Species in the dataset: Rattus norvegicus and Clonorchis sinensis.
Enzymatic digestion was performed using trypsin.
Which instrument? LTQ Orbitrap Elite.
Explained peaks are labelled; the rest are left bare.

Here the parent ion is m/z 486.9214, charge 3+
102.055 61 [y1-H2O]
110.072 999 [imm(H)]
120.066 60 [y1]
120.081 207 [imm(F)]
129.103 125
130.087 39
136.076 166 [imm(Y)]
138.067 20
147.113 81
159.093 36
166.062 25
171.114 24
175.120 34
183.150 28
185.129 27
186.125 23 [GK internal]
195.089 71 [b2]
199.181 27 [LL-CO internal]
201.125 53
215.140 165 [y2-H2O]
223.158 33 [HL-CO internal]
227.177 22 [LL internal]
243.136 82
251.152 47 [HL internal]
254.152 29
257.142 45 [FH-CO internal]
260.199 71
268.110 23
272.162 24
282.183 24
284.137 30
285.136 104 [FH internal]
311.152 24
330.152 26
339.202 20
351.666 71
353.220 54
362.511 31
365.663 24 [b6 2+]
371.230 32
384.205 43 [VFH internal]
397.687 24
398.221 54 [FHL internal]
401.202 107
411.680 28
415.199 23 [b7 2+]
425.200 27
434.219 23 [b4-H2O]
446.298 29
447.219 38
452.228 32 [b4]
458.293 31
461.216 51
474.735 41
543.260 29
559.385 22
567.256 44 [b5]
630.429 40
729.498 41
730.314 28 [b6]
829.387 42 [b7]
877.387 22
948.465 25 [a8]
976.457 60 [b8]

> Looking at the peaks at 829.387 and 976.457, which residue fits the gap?
The gap comes to 147.070. The residue that fits is phenylalanine (F), residue mass 147.068.

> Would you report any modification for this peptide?
The answer is no.

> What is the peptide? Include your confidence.
HGKEDYVFHLLT, probability 99%

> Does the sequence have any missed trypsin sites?
Yes: after K3 (1 in all).